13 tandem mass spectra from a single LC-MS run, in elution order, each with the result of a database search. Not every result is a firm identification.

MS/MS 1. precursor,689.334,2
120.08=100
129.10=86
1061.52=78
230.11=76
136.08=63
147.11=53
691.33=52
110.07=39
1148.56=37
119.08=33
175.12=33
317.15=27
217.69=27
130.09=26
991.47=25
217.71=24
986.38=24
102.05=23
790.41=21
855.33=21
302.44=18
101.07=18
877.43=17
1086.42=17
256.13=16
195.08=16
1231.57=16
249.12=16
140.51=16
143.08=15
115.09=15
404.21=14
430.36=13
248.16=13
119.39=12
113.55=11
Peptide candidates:
1) TQSPSSVSASVGDR, probability 90%
Calculated mass: 1376.6532 Da; Backbone bonds with an ion: 6 of 13; Termini: one end was not made by the enzyme; Order taken from the database: T1-Q2, P4-S5, S8-D13
Marked peaks: immonium Q 101.07; y1 175.12; b2 230.11; b3 317.15; y7 691.33; y8 790.41; y9 877.43; y11 1061.52; y12 1148.56

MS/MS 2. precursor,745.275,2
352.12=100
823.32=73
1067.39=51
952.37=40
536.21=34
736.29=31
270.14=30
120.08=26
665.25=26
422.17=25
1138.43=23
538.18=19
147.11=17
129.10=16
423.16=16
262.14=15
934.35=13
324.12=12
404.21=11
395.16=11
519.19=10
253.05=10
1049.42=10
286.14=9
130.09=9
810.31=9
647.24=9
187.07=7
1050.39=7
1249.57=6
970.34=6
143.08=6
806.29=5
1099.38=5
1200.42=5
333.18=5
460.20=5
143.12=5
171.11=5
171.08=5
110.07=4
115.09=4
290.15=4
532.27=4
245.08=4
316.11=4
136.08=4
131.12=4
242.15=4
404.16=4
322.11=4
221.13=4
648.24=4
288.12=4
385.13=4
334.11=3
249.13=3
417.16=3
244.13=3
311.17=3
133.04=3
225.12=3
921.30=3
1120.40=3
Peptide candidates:
1) TC[Trioxidation]VADESAENC[Carbamidomethyl]DK, probability 90%
Calculated mass: 1488.5345 Da; Backbone bonds with an ion: 11 of 12; Order taken from the database: T1-C2
Marked peaks: y1-H2O 129.10; y1-NH3 130.09; immonium C(cam) 133.04; internal VA-CO 143.12; y1 147.11; internal VA 171.11; internal AD 187.07; y2-H2O 244.13; internal DE 245.08; b2 253.05; y2 262.14; internal VAD 286.14; internal ESA 288.12; internal ADE 316.11; internal C[Trioxidation]VA 322.11; a3 324.12; b3-H2O 334.11; b3 352.12; a4 395.16; y3-H2O 404.16; internal ESAE 417.16; y3 422.17; b4 423.16; y4-NH3 519.19; y4 536.21; b5 538.18; y5-H2O 647.24; y5 665.25; y6 736.29; y7-NH3 806.29; y7 823.32; y8-H2O 934.35; y8 952.37; y9 1067.39; y10 1138.43

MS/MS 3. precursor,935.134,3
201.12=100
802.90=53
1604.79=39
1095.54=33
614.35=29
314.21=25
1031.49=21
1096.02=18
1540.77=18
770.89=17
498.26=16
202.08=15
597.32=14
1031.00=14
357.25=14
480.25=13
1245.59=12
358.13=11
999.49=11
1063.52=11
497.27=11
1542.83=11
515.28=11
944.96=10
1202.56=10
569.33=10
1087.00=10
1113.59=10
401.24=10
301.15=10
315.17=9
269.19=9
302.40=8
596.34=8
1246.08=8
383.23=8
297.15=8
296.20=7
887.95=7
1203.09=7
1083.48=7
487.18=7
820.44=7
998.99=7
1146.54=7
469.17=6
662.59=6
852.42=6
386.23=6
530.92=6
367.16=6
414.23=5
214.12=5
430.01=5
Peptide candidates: not identified

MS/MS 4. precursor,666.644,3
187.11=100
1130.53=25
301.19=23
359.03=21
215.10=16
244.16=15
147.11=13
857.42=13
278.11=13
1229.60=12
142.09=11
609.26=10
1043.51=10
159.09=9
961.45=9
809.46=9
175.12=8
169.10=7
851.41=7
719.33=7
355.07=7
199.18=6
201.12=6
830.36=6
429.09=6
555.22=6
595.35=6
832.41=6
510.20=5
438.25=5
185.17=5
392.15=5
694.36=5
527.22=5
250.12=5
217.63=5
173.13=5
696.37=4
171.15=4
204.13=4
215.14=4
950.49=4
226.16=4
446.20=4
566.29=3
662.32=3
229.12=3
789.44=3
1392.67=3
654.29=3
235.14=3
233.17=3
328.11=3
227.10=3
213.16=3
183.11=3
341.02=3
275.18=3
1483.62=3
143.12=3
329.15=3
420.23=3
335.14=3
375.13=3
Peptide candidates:
1) DVGGYNYVSWYQQHPGK, probability 99%
Calculated mass: 1996.9068 Da; Backbone bonds with an ion: 12 of 16; Termini: one end was not made by the enzyme; Order taken from the database: D1-V2, Y5-N6
Marked peaks: y1 147.11; immonium W 159.09; a2 187.11; y2 204.13; b2 215.10; internal YN-CO 250.12; internal YN 278.11; y3 301.19; b4 329.15; internal GYN 335.14; internal GGYN 392.15; y4-H2O 420.23; y4 438.25; y6 694.36; y7 857.42; y8 1043.51; y9 1130.53; y10 1229.60; y11 1392.67

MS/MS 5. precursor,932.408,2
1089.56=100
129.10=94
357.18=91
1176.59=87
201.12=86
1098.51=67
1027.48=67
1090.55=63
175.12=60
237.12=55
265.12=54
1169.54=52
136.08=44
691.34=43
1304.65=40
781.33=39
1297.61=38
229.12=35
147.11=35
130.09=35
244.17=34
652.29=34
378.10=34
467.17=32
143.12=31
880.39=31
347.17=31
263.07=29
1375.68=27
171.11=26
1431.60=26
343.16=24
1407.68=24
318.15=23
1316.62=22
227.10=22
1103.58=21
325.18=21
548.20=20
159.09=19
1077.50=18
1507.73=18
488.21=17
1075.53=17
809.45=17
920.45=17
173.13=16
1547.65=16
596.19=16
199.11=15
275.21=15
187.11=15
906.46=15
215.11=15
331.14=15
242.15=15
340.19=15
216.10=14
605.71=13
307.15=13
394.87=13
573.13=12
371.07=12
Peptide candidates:
1) AVM[Oxidation]DDFAAFVEK[Carbamidomethyl]C[Carbamidomethyl]C[Carbamidomethyl]K, probability 75%
Marked peaks: y1-H2O 129.10; y1-NH3 130.09; a2 143.12; y1 147.11; b2 171.11; y2 307.15; b3 318.15; internal M[Oxidation]DD 378.10; y3 467.17; b5 548.20; y4 652.29; y5 781.33; y6 880.39; y7 1027.48; y8 1098.51; y9 1169.54; y10 1316.62

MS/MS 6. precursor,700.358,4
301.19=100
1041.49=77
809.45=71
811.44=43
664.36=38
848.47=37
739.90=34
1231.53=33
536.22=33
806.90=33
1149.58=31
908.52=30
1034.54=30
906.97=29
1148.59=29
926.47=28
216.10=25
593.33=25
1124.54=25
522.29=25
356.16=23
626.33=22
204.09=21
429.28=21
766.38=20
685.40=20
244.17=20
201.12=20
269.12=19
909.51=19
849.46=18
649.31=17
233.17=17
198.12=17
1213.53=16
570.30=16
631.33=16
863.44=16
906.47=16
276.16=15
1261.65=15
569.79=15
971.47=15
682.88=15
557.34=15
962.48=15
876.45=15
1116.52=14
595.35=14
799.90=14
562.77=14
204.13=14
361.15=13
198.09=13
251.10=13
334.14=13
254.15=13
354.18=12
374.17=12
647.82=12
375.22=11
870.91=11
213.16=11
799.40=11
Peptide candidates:
1) VTITC[Carbamidomethyl]RASQ[Deamidated]SISSWLAWYQQKPGK picked at isotope +2, probability 60%
2) VTITC[Carbamidomethyl]RASQSISSWLAWYQQKPGK picked at isotope +3, probability 30%
A deamidated peptide is hard to tell from a heavier isotope of the unmodified one.
Marked peaks for the leading candidate: b2 201.12; y2 204.13; y3 301.19; y4 429.28; y5 557.34; y6 685.40; y7 848.47; y8 1034.54

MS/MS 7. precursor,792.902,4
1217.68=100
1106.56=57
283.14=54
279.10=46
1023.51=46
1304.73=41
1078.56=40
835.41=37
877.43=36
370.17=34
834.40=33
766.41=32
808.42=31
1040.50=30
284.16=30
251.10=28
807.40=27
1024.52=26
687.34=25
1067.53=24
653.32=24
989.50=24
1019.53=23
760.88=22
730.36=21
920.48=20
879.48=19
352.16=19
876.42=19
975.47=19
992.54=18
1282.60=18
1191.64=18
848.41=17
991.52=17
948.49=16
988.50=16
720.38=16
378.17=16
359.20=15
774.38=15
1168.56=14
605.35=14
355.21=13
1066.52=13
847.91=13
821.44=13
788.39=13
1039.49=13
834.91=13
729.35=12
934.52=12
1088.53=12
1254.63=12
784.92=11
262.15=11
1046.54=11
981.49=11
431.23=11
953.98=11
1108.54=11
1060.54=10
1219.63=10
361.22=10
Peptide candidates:
1) KVADALTNAVAHVDDM[Oxidation]PNALSALS[Formyl]DLHAHK, probability 35%
Marked peaks: internal PNA 283.14; internal HVD 352.16; y3 355.21; y5 605.35; y6 720.38; y20^3 729.35; b15^2 760.88; precursor-H2O^4 788.39; b16^2 834.40; y7 835.41; y8 948.49; b19^2 975.47; y9 1019.53; b20-NH3^2 1023.51; b21-H2O^2 1066.52; y10-H2O 1088.53; y10 1106.56; b12 1191.64; y11 1219.63; b25^2 1282.60

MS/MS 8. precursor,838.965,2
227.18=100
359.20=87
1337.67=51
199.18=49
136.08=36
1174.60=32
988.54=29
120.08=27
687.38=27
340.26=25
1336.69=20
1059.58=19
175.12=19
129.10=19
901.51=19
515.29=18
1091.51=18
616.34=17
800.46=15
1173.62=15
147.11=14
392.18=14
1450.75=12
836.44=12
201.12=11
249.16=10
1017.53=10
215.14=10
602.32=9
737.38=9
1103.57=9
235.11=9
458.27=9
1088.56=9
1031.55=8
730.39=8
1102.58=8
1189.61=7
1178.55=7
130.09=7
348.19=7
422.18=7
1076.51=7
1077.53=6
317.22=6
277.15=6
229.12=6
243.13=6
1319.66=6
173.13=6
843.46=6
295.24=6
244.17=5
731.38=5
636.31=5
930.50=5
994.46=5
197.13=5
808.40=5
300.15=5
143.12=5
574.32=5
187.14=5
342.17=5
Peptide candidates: no peptide assigned

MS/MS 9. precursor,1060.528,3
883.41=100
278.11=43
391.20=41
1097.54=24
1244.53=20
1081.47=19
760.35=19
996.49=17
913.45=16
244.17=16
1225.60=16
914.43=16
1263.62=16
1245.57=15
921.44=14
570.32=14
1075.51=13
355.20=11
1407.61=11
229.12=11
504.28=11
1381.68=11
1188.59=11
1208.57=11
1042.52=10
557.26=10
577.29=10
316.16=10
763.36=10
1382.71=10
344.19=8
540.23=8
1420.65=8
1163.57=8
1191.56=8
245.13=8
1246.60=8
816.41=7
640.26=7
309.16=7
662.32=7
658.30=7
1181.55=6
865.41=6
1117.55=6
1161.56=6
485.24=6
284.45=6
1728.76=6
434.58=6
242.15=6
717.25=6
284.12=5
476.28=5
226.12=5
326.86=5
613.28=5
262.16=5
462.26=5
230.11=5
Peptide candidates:
1) YNILPEKEEFP[Oxidation]FALGVQTLPQTC[Carbamidomethyl]DEPK, probability 20%
2) YNILPEKEEFPFALGVQTLP[Oxidation]QTC[Carbamidomethyl]DEPK, probability 15%
Localization is not certain.
Marked peaks for the leading candidate: internal ALG 242.15; y2 244.17; b2 278.11; y3-H2O 355.20; b3 391.20; b4 504.28; internal PEKEE 613.28; internal PEKEEF 760.35; b17^2 996.49; y20^2 1161.56; y21^2 1225.60; b10-NH3 1246.60; b10 1263.62

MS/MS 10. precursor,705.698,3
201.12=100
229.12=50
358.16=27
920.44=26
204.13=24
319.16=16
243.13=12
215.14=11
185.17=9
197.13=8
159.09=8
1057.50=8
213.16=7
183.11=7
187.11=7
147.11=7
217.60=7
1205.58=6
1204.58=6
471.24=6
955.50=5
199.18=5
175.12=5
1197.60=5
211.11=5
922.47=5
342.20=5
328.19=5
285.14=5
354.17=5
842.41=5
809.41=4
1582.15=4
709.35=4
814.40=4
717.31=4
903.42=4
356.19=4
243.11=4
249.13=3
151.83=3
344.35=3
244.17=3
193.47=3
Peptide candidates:
1) DLEIEVVLFHPNYNIN[Deamidated]GK, probability 99%
Calculated mass: 2114.0684 Da; Backbone bonds with an ion: 11 of 17; Order taken from the database: D1-L2, E5-L8, P11-N12, Y13-N14
Marked peaks: y1 147.11; internal VL-CO 185.17; y2-NH3 187.11; a2 201.12; y2 204.13; b2-H2O 211.11; internal VL 213.16; internal LE-CO 215.14; b2 229.12; internal LE 243.13; internal FH 285.14; y3 319.16; internal EVV 328.19; internal IEV 342.20; b3 358.16; b4 471.24; y6 709.35; y14-NH3^2 814.40; b14^2 842.41; y8-NH3 903.42; y8 920.44; y9 1057.50; y10 1204.58; y10+i 1205.58

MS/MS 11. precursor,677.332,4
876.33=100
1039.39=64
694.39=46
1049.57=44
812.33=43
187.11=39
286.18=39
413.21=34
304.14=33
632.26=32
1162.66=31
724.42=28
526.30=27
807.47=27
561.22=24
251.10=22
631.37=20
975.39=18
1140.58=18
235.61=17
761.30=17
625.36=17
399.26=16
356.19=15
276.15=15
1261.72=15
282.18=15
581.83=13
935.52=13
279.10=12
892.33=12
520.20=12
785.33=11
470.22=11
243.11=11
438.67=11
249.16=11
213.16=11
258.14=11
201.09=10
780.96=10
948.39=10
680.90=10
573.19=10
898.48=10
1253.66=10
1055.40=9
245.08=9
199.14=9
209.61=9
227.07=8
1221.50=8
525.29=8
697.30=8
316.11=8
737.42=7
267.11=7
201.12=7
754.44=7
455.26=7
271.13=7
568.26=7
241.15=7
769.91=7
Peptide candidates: not identified

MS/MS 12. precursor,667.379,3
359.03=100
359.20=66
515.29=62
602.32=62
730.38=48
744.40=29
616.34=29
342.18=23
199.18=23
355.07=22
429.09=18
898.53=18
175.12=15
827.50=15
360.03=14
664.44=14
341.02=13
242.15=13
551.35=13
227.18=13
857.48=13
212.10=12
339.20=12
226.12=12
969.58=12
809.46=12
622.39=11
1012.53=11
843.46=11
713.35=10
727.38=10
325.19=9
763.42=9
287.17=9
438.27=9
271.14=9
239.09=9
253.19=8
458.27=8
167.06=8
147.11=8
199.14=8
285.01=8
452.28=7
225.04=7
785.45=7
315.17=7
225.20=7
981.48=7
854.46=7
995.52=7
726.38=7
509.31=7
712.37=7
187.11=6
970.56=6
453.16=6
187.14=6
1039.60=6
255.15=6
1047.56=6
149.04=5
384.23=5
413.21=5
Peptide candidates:
1) [Formyl]-APKLLIYAASTLQSGVPSR, probability 60%
2) APK[Formyl]LLIYAASTLQSGVPSR, probability 25%
Localization is not certain.
Marked peaks for the leading candidate: y1 175.12; internal LL-CO 199.18; internal LL 227.18; internal LQ 242.15; b3 325.19; y3-NH3 342.18; y3 359.20; b4 438.27; y4 458.27; y5 515.29; b5 551.35; y6 602.32; b6 664.44; y7-H2O 712.37; y7-NH3 713.35; y7 730.38; b15-NH3^2 763.42; b7 827.50; y8 843.46; b8 898.53; b9 969.58

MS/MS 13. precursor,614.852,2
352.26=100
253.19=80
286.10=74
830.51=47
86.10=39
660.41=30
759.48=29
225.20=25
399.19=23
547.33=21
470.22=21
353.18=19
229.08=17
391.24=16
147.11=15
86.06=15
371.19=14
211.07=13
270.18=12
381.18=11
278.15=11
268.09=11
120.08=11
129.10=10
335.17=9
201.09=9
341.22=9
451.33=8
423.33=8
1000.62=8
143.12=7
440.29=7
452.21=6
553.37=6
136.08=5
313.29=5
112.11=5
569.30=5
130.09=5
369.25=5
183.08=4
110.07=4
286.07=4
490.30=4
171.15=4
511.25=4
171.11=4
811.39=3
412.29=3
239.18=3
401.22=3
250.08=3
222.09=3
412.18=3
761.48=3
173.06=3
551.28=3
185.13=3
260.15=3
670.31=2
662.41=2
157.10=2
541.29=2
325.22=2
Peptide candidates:
1) [Acetyl]-ADGLAVIGVLMK, probability 65%
Marked peaks: a1 86.06; immonium L/I 86.10; y1-H2O 129.10; y1-NH3 130.09; internal GL-CO 143.12; y1 147.11; internal GV 157.10; internal GL 171.11; internal DG 173.06; internal LA 185.13; a2 201.09; b2-H2O 211.07; b2 229.08; b3-H2O 268.09; internal VIG 270.18; y2 278.15; b3 286.10; internal GLAV 341.22; internal VIGV 369.25; a4 371.19; b4-H2O 381.18; y3 391.24; b4 399.19; internal GVLM 401.22; b5-H2O 452.21; b5 470.22; y4 490.30; y5 547.33; b6-H2O 551.28; b6 569.30; y6 660.41; y7 759.48; y8 830.51; y10 1000.62

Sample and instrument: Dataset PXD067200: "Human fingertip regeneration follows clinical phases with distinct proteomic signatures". Taxonomy: Homo sapiens. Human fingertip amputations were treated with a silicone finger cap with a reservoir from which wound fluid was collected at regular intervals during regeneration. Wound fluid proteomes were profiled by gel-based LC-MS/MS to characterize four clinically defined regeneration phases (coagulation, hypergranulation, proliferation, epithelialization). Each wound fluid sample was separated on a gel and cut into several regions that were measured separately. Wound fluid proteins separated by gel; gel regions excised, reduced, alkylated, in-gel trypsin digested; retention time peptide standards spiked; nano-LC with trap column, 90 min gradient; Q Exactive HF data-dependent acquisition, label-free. Protein digestion was performed with trypsin. The experiment used Q Exactive HF as its mass spectrometer.